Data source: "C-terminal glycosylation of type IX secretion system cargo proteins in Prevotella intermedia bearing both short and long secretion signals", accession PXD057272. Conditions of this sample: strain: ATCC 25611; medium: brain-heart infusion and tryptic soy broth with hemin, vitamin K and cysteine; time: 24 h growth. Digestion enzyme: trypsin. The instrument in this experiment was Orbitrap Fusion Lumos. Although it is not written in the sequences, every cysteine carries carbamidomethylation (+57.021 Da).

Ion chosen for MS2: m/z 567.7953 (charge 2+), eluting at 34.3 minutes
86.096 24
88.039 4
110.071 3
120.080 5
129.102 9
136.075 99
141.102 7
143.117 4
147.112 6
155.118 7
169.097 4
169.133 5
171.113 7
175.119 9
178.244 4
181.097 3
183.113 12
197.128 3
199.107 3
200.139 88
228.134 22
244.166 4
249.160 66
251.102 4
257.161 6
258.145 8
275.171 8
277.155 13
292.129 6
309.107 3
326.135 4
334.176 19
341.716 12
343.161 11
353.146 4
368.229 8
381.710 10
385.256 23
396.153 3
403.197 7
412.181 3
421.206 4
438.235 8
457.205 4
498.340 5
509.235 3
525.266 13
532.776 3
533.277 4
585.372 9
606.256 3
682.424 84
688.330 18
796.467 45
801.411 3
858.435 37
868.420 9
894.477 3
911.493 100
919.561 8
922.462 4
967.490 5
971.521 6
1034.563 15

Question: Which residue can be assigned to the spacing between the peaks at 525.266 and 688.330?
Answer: The interval measures 163.064 and matches tyrosine (Y), residue mass 163.063.

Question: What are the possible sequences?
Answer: YLGIYSYQK
Conf.: 0.99

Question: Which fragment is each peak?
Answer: 86.096 Imm-L/I | 129.102 y1-H2O | 136.075 Imm-Y | 147.112 y1 | 249.160 a2 | 257.161 y2-H2O | 258.145 y2-NH3 | 275.171 y2 | 277.155 b2 | 334.176 b3 | 421.206 y3-NH3 | 438.235 y3 | 525.266 y4 | 688.330 y5 | 801.411 y6 | 858.435 y7 | 971.521 y8